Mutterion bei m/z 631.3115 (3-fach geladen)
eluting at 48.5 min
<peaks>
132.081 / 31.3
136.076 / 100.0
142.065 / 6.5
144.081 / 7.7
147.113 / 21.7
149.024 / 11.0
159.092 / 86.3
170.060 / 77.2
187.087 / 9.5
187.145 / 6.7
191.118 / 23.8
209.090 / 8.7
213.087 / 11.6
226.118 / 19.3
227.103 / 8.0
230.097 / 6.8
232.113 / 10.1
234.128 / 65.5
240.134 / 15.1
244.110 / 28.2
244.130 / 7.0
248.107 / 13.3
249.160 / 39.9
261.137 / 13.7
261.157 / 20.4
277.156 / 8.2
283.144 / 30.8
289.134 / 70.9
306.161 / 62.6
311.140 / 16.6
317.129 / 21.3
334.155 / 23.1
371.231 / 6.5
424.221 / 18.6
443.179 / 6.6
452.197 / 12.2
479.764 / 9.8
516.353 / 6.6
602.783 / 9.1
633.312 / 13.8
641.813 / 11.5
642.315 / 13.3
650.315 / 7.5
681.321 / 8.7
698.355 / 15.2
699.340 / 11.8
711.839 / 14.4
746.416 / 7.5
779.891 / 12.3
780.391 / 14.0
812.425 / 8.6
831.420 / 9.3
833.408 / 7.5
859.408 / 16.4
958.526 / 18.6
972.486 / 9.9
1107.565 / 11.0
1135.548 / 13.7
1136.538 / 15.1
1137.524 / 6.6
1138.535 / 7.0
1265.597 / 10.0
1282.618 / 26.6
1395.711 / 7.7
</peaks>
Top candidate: WFYIGSAFRNPEYNK, 99%
Molecular formula: C91H122N22O23
Monoisotopic mass: 1890.9053 Da
Matched intensity: 37%
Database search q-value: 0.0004
Observed mass: 1890.913 Da
Peak assignments:
136.076  immonium Y
159.092  immonium W
306.161  a2
1282.618  y11
334.155  b2
147.113  y1
261.157  y2
424.221  y3
698.355  y12^2
780.391  y13^2 iso1
642.315  y11^2 iso1
779.891  y13^2
641.813  y11^2
1265.597  y11-17
1395.711  y12
650.315  y5
244.130  y2-17

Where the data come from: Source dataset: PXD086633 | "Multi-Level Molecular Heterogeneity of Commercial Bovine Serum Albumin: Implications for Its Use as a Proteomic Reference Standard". In terms of species, the sample is from Bos taurus. Proteins were proteolysed with trypsin. Spectra from Q Exactive, fragmentation method HCD.